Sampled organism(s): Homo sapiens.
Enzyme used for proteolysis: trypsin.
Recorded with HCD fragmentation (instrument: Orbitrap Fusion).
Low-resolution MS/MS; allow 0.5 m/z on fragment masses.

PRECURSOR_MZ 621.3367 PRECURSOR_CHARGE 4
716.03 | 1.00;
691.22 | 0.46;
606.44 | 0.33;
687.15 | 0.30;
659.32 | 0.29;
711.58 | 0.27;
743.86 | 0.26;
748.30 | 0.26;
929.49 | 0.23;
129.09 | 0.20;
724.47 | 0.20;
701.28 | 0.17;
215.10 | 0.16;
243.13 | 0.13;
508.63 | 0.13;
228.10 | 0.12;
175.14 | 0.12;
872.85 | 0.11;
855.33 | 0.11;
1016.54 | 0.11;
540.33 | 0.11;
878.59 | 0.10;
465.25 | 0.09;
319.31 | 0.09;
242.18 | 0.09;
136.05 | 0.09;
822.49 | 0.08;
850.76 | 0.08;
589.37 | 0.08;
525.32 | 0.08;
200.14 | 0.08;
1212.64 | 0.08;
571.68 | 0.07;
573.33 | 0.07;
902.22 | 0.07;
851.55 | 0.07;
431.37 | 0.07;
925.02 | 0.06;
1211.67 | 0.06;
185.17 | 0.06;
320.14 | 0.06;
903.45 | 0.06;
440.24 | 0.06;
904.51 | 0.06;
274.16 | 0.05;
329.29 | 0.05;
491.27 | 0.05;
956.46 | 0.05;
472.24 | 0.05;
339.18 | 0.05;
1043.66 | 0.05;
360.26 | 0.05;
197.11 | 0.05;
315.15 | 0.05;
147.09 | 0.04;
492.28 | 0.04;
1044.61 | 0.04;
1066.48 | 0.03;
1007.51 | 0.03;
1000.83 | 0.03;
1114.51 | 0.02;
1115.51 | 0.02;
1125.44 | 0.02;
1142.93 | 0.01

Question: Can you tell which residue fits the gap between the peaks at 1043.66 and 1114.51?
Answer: The two peaks differ by 70.85; this matches alanine (A), residue mass 71.04.

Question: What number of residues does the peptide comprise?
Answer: Its length is 24 residues.

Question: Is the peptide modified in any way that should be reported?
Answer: No modification to report.

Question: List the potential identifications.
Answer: {"LKSPVLSNTTTEPASTMSPPPAKK": "secure"}

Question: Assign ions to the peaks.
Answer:
147.09 → y(1)
540.33 → y(5)
319.31 → y(6)++
724.47 → y(7)
855.33 → y(8)
956.46 → y(9)
1043.66 → y(10)
1114.51 → y(11)
1211.67 → y(12)
606.44 → y(12)++
242.18 → b(2)
525.32 → b(5)
129.09 → y(1)-H2O
711.58 → b(14)-H2O++
822.49 → y(16)++ or b(8)-NH3
1044.61 → y(10) M+1
1115.51 → y(11) M+1

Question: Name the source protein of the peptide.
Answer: Ubiquitin carboxyl-terminal hydrolase 36 (USP36, Q9P275), residues 665 to 688.

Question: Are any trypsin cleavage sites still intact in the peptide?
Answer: 2, located after K2 and K23.

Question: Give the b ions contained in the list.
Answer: b2 and b5.

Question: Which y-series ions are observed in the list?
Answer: y1, y5, y6, y7, y8, y9, y10, y11 and y12.